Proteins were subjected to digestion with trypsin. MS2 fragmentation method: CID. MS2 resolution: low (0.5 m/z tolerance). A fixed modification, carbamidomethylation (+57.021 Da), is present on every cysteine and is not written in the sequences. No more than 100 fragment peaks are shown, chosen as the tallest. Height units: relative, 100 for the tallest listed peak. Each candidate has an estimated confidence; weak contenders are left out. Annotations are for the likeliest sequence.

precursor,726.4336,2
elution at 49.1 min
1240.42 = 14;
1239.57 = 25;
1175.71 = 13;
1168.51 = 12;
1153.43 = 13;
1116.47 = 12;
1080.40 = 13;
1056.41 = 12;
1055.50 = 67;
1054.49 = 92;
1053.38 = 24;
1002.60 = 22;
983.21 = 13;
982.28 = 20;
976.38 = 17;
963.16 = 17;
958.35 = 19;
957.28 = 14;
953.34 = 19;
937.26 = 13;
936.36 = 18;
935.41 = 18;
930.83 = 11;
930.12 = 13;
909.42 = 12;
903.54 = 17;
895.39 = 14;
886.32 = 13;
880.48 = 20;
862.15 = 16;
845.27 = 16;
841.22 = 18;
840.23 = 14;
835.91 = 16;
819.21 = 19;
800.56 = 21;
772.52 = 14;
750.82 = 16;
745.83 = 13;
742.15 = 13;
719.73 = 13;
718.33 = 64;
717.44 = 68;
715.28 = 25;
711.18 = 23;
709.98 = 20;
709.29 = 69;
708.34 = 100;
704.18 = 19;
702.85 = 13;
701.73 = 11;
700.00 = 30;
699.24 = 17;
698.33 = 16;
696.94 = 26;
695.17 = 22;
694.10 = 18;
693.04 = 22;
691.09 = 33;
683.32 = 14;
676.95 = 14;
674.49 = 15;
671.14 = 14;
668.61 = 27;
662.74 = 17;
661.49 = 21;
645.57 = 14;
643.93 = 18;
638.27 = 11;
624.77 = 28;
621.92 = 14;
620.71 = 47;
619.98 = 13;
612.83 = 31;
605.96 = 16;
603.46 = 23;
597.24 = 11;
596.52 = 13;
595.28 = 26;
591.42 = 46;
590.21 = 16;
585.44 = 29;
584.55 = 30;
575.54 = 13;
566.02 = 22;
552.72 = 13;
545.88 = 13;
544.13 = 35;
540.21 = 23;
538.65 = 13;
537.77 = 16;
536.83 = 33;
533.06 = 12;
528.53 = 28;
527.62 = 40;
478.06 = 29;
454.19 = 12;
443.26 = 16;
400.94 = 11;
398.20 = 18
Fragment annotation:
mz,ion
772.52,y7
1054.49,y10 +PAN
1168.51,y11 +N
1239.57,y12 +A
620.71,y12^2
398.20,b4
895.39,b9
717.44,prec-H2O^2
1055.50,y10 iso1
1240.42,y12 iso1
Peptide: VIANPANTNALILK
Certainty: firm
Modifications: none; Chemical formula: C65H114N18O19; Monoisotopic mass: 1450.8508 Da; Intensity explained: 17%; Bonds covered: 5 of 13; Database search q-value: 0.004; Precursor neutral mass: 1450.853 Da; Peptide ends: one end was not made by the enzyme